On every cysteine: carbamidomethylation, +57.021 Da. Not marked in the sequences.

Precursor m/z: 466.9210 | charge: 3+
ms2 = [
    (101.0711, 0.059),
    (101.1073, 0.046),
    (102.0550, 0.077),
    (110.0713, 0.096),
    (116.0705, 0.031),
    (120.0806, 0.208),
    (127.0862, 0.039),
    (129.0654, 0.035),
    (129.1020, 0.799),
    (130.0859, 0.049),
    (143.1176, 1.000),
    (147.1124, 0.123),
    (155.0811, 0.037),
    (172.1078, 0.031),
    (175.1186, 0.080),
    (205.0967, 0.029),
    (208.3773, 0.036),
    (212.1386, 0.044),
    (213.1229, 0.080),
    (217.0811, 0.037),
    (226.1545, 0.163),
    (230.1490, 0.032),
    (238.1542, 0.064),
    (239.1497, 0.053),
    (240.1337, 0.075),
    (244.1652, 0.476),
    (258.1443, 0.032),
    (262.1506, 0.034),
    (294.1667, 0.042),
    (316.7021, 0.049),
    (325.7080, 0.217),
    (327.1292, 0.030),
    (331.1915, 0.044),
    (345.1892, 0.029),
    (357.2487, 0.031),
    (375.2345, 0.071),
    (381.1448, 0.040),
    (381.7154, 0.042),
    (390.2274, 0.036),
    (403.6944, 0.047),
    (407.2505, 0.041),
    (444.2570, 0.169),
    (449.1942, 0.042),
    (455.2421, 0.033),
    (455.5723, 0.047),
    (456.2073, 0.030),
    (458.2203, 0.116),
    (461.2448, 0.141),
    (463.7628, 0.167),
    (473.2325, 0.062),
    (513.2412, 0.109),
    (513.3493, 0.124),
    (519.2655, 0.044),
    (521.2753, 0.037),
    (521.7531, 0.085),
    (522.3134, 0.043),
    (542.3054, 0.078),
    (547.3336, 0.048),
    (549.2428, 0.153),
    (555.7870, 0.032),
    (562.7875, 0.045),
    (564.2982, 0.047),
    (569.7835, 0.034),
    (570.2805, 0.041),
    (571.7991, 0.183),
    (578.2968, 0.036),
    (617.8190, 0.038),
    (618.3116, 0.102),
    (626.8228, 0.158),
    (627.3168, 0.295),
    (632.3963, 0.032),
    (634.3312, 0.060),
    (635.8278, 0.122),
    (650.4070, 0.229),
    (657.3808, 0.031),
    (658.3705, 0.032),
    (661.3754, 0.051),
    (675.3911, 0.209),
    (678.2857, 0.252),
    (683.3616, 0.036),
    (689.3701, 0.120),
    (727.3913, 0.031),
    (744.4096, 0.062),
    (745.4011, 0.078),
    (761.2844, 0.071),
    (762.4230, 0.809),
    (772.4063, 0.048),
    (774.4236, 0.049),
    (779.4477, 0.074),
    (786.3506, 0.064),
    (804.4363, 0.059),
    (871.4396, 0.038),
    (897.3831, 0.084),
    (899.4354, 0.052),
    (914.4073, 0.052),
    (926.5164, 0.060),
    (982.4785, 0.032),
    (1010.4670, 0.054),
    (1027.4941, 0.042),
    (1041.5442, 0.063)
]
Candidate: KQTDFEHRIPK
P(correct): 0.99
Competing matches: nothing close
PTMs: none | Calculated mass: 1397.7415 Da | Protein: ATP-dependent 6-phosphofructokinase, platelet type (PFKP, Q01813) | Species: Homo sapiens | Order not shown by the fragments: none
Marked peaks:
  147.1124 y1
  244.1652 y2
  357.2487 y3
  513.3493 y4
  650.4070 y5
  325.7080 y5^2
  779.4477 y6
  390.2274 y6^2
  926.5164 y7
  463.7628 y7^2
  1041.5442 y8
  521.2753 y8^2
  571.7991 y9^2
  635.8278 y10^2
  473.2325 b4
  521.7531 b8^2
  578.2968 b9^2
  626.8228 b10^2
  129.1020 y1-H2O
  130.0859 y1-NH3
  226.1545 y2-H2O
  762.4230 y6-NH3
  381.7154 y6-NH3^2
  627.3168 y10-NH3^2
  239.1497 b2-H2O
  240.1337 b2-NH3
  120.0806 b2-H2O^2
  456.2073 b4-NH3
  513.2412 b8-NH3^2
  569.7835 b9-NH3^2
  617.8190 b10-H2O^2
  618.3116 b10-NH3^2
  101.1073 a1
  461.2448 p-NH3^3
  217.0811 int TD
  294.1667 int HR
  407.2505 int HRI
  570.2805 int FEHR
  101.0711 imm Q
  102.0550 imm E
  110.0713 imm H

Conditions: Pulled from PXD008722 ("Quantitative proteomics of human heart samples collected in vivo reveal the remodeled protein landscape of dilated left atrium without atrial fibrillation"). The analysed material came from Homo sapiens. Recorded for this sample: material: right atrium biopsy; clinical group: mitral valve regurgitation; fraction: 2. The peptides result from digestion with trypsin. The mass spectrometer used was Q Exactive, with HCD as the fragmentation method.